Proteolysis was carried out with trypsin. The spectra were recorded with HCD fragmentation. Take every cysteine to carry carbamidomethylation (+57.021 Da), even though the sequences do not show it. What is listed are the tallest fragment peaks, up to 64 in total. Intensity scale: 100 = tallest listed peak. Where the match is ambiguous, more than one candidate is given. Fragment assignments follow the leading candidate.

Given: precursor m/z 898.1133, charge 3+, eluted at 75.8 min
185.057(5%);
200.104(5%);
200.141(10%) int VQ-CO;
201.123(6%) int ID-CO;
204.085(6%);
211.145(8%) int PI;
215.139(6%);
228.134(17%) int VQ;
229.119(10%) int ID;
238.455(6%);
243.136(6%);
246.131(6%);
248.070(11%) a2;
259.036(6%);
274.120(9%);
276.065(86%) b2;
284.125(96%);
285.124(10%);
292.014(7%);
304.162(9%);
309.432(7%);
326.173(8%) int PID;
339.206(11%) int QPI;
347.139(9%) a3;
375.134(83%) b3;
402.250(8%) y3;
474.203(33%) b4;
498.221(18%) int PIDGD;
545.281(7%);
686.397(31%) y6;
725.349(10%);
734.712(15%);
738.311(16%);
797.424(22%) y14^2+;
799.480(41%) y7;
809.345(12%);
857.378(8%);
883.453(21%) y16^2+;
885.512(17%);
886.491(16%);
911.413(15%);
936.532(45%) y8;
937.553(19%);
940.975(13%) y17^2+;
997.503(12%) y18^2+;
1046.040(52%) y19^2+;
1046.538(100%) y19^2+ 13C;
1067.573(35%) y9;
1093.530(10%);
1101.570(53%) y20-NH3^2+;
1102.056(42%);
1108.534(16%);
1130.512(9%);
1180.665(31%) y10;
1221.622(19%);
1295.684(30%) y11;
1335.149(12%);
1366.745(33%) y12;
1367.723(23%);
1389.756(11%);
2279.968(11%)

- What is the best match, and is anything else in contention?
  1) DCVVQPIDGDNLADIMHINGINIR (secure)

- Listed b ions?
  b2, b3 and b4.

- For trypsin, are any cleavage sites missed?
  Missed cleavages: none.